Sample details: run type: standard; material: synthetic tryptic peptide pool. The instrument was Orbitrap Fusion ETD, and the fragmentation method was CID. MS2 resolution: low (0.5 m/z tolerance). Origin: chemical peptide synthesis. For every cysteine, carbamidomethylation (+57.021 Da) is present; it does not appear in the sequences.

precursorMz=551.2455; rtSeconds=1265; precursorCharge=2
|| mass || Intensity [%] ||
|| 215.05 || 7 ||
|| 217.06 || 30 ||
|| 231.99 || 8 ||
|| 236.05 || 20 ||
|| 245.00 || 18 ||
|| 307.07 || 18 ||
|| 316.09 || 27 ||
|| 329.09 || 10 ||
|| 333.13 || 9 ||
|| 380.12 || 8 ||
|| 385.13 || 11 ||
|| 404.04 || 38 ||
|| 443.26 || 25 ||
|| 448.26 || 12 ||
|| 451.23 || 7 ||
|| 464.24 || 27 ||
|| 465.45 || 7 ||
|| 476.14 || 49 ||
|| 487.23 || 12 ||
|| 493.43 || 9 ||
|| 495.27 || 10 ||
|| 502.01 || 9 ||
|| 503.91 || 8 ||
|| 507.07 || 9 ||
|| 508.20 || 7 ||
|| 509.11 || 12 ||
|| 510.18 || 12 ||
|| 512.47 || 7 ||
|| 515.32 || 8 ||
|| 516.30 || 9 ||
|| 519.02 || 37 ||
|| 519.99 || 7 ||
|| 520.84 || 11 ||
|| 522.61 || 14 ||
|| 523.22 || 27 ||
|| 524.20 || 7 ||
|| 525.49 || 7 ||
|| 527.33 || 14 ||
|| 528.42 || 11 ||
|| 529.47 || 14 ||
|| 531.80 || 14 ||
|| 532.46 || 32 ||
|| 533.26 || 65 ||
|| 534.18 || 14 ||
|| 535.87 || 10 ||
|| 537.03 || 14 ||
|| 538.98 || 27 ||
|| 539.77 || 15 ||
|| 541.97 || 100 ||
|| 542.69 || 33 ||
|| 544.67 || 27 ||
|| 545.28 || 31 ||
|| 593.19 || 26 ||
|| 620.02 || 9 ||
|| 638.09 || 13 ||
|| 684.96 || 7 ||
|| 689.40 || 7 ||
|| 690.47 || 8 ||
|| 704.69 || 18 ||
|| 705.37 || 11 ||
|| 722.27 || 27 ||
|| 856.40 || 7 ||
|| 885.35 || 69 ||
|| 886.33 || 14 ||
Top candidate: TDYEEGLM[+15.9949]K - probable
Modified residues: oxidation on M8
Monoisotopic mass: 1100.4696 Da
Mass error: +6.2 ppm
Intensity explained: 30%
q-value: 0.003
Residues whose order the peaks leave open: T1-D2, G6-K9
Identified fragments: 217.06 b2; 380.12 b3; 443.26 y7(2+); 464.24 y4; 509.11 b4; 541.97 precursor-H2O(2+); 593.19 y5; 638.09 b5; 722.27 y6; 885.35 y7; 886.33 y7 13C